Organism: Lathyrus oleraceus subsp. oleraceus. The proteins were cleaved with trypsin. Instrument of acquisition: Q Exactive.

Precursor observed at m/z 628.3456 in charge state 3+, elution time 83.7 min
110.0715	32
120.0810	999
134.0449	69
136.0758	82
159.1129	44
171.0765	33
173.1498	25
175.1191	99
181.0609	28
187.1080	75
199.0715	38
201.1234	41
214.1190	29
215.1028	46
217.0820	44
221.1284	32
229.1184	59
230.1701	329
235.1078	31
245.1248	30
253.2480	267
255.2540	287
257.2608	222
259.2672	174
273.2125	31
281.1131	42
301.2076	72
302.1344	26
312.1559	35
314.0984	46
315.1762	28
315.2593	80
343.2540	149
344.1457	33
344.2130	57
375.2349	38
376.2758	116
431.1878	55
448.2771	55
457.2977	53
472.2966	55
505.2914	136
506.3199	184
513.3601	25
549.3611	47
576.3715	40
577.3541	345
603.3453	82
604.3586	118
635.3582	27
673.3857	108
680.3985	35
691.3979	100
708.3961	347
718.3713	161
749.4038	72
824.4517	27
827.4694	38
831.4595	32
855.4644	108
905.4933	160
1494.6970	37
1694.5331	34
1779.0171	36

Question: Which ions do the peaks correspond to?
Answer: [(175.1191, "y1"), (375.2349, "y3"), (603.3453, "y5"), (718.3713, "y6"), (831.4595, "y7"), (301.2076, "b1"), (448.2771, "b2"), (505.2914, "b3"), (691.3979, "b5"), (905.4933, "b7"), (245.1248, "y2-NH3"), (673.3857, "b5-H2O"), (273.2125, "a1"), (302.1344, "int. SVD"), (344.1457, "int. DVE"), (120.0810, "immonium F"), (230.1701, "intact tag")]

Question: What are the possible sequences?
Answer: (tmt)-AFGVSVDFIDVELSR
Confidence: 0.99

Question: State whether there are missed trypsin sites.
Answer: No, none.

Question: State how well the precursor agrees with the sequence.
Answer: The theoretical m/z is 628.3419, which gives an error of +5.9 ppm.

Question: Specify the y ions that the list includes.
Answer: y1, y3, y5, y6 and y7.